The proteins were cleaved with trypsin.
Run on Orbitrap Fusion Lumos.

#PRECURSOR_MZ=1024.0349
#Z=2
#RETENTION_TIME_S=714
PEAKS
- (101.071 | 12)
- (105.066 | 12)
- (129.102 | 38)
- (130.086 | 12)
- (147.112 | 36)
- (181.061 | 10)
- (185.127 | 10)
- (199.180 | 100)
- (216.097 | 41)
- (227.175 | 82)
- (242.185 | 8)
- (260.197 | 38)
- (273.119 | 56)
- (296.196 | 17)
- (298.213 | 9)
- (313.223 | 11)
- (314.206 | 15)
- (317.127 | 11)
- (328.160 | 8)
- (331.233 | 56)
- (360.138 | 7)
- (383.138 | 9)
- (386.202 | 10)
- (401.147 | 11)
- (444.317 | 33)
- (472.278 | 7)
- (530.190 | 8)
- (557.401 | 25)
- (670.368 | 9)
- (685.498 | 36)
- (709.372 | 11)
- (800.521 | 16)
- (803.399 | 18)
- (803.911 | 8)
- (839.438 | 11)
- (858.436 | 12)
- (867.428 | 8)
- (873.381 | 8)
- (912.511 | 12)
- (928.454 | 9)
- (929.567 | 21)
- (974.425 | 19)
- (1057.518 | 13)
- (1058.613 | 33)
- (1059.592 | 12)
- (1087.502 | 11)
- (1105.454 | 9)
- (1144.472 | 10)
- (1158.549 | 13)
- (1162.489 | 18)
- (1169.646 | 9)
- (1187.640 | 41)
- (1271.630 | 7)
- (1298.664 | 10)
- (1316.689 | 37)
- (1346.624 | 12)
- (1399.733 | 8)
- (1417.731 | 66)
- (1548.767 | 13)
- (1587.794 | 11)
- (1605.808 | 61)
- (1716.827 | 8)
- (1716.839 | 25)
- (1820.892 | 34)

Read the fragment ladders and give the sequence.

Precursor m/z = 1024.0349, charge = 2+, neutral mass = 2046.055 Da.

Beginning at water plus a proton (19.018), read the y ions from the C-terminus:
y1 147.112: +128.094 = K
y2 260.197: +113.085 = L/I
y3 331.233: +71.036 = A
y4 444.317: +113.084 = L/I
y5 557.401: +113.084 = L/I
y6 685.498: +128.097 = K
y7 800.521: +115.023 = D
y8 929.567: +129.046 = E
y9 1058.613: +129.046 = E
y10 1187.640: +129.027 = E
y11 1316.689: +129.049 = E
y12 1417.731: +101.042 = T
y13 1548.767: +131.036 = M
y14 1605.808: +57.041 = G
y16 1820.892: +215.084 = a gap that fits N + T, or Q + S (order open)
Spacing between the final y ion and MH+: 226.17 = tentatively L/I + L/I

b series, read from the N-terminus, starting from a proton (1.007):
b2 227.175: +226.168 = tentatively L/I + L/I
b3 314.206: +87.031 = S
b 1716.839: +1402.633 = a stretch of undetermined residues
Remaining mass between the last b ion and MH+ - H2O: 312.21 = tentatively R + R

Given the precursor mass, the b ion at 314.206 and the y ion at 1605.808 break bonds that are 128.06 apart: Q

Sequence with mass gaps: <226.168>SQGMTEEEEDKLLALK. L is written for L/I.

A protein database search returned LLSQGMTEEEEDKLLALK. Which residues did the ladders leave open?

226.168 Da is LL, whose residues add up to 226.168.
The whole peptide comes to 2046.055 Da, against 2046.055 measured.

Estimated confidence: near certain, 99%
Assignments: y1 = 147.112; y2 = 260.197; y3 = 331.233; y4 = 444.317; y5 = 557.401; y6 = 685.498; y7 = 800.521; y8 = 929.567; y9 = 1058.613; y10 = 1187.640; y11 = 1316.689; y12 = 1417.731; y12^2 = 709.372; y13 = 1548.767; y14 = 1605.808; y14^2 = 803.399; y15^2 = 867.428; y16 = 1820.892; b2 = 227.175; b3 = 314.206; b15 = 1716.839; y1-H2O = 129.102; y1-NH3 = 130.086; y2-H2O = 242.185; y3-H2O = 313.223; y10-H2O = 1169.646; y11-H2O = 1298.664; y12-H2O = 1399.733; y14-H2O = 1587.794; y15-H2O^2 = 858.436; b3-H2O = 296.196; a2 = 199.180; int LA = 185.127; int SQ = 216.097; int SQG = 273.119; int LLA = 298.213; int QGM = 317.127; int TEE = 360.138; int LSQG = 386.202; imm Q = 101.071